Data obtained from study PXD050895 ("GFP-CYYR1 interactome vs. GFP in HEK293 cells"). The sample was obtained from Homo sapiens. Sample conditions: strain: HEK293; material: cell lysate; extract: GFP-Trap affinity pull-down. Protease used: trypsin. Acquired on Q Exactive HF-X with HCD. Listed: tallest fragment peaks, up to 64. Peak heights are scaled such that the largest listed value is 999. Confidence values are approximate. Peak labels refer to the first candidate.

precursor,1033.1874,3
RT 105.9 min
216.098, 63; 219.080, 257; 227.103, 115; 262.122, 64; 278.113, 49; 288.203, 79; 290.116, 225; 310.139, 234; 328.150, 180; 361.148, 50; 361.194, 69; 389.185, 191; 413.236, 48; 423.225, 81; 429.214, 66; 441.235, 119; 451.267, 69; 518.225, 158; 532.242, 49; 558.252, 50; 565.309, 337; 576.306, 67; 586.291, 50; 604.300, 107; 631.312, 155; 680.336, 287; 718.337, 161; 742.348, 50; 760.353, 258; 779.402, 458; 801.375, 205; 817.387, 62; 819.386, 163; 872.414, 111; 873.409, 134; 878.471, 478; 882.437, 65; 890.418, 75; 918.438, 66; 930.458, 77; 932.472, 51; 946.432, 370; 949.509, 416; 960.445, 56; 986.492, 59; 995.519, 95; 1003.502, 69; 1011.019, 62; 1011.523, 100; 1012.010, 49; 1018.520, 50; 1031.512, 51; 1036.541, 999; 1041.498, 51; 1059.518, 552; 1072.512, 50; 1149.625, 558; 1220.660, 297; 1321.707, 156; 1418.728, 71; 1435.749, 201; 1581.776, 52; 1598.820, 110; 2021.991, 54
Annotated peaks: 288.203 [y2] | 451.267 [y3] | 565.309 [y4] | 680.336 [y5] | 779.402 [y6] | 878.471 [y7] | 949.509 [y8] | 1036.541 [y9] | 1149.625 [y10] | 1220.660 [y11] | 1321.707 [y12] | 1435.749 [y13] | 1598.820 [y14] | 219.080 [b2] | 290.116 [b3] | 389.185 [b4] | 518.225 [b5] | 631.312 [b6] | 760.353 [b7] | 946.432 [b8] | 1059.518 [b9] | 1418.728 [y13-17] | 1581.776 [y14-17] | 1011.019 [y18-18^2] | 742.348 [b7-18] | 882.437 [b8-64] | 995.519 [b9-64] | 1041.498 [b9-18] | 262.122 [a3] | 918.438 [a8] | 216.098 [internal-NT] | 227.103 [internal-PE] | 278.113 [internal-YN] | 310.139 [internal-PET-18] | 328.150 [internal-PET] | 413.236 [internal-AVEL] | 429.214 [internal-LEW] | 441.235 [internal-IPET] | 558.252 [internal-ELEW] | 604.300 [internal-PETLY] | 718.337 [internal-PETLYN] | 1011.523 [y18-18^2 isotope]
Candidate: M(ox)AAVELEWIPETLYNTAISAVVDNYIR
Confidence in the match: confident
Molecular formula: C140H217N33O44S
Calculated monoisotopic mass: 3096.5478 Da
Matched intensity: 83%
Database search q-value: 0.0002
Protein match: Amyloid protein-binding protein 2 (APPBP2, Q92624)
Position in protein: 1-27
Taxon: Homo sapiens
Order not shown by the fragments: M1-A2, P10-L13, I26-R27